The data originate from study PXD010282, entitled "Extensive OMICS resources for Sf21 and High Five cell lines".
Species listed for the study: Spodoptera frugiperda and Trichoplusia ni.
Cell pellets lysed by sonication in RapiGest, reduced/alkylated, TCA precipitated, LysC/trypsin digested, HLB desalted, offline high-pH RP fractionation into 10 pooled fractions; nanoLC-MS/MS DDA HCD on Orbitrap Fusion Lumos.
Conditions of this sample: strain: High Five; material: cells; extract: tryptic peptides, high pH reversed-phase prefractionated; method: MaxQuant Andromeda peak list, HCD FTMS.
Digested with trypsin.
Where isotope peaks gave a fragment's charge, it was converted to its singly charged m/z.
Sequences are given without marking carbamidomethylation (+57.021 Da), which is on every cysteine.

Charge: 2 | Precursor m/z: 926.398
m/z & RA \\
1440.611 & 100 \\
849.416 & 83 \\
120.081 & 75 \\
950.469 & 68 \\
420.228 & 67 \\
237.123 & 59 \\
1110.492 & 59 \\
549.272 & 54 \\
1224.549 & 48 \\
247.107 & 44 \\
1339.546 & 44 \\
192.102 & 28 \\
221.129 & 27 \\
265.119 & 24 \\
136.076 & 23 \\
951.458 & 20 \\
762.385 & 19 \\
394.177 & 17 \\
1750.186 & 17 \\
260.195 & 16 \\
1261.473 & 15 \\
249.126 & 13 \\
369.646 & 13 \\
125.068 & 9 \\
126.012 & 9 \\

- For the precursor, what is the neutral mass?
  From (m/z − 1.00728) × 2 we get 1850.781 Da.

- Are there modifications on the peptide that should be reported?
  No modification to report.

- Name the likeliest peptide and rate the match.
  YTFTDNCTSNVECIK (prob. 0.99)

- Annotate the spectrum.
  [(260.195, "y2"), (420.228, "y3"), (549.272, "y4"), (762.385, "y6"), (849.416, "y7"), (950.469, "y8"), (1110.492, "y9"), (1224.549, "y10"), (1440.611, "y12"), (265.119, "b2"), (247.107, "b2-H2O"), (394.177, "b3-H2O"), (237.123, "a2"), (221.129, "TF-CO internal"), (249.126, "TF internal"), (120.081, "immonium F"), (136.076, "immonium Y")]

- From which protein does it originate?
  E3 ubiquitin-protein ligase (LOC113494342, A0A7E5VJS4, Trichoplusia ni), residues 285 to 299.

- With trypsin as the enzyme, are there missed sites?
  Zero missed sites.